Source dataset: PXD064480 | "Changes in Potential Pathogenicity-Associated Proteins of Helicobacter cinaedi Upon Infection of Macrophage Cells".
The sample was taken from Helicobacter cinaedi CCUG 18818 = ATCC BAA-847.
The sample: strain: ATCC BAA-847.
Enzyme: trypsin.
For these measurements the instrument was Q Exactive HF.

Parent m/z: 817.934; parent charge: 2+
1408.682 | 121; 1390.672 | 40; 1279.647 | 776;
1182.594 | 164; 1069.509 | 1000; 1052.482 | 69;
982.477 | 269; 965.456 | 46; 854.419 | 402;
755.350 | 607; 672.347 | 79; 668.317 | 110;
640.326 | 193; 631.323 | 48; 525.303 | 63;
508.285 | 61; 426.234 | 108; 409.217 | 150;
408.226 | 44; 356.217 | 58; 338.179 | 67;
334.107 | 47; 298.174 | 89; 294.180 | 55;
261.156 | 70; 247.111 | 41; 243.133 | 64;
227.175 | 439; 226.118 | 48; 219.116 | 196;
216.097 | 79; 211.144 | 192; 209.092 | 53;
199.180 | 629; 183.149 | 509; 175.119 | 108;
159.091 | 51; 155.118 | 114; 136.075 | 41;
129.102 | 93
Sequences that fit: {"LLEPISQVSC(cam)VAYR": "99%"}
Modifications: carbamidomethylation on C10
Formula: C72H119N19O22S
Explained intensity: 88%
Cleavages seen: 12 of 13
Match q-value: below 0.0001
Protein match: Phosphoenolpyruvate carboxylase (ppc, A0AAI8QHA9)
Taxon: Helicobacter cinaedi
Measured neutral mass: 1633.853 Da
Peaks accounted for:
ion	m/z
imm. Y	136.075
y1	175.119
int PI-28	183.149
a2	199.180
int PI	211.144
int SQ	216.097
b2	227.175
int LE	243.133
int PIS	298.174
y2	338.179
b3	356.217
y3	409.217
int PISQ	426.234
y4	508.285
int PISQV	525.303
y11-18(2+)	631.323
y11(2+)	640.326
y5	668.317
y6	755.350
y7	854.419
y8-17	965.456
y8	982.477
y9-17	1052.482
y9	1069.509
y10	1182.594
y11	1279.647
y12-18	1390.672
y12	1408.682